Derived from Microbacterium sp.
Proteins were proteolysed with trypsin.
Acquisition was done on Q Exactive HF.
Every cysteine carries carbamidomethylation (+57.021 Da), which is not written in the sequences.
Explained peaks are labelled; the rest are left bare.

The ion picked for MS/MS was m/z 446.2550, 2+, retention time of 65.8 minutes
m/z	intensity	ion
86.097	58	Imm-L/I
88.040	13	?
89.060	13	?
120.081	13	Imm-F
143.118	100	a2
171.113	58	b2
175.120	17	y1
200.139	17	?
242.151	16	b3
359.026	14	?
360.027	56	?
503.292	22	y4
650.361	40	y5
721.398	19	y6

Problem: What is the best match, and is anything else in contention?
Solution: GLAFTLNR - high

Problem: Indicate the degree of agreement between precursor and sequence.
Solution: Taking 446.2560 as the calculated m/z, the error equals -2.2 ppm.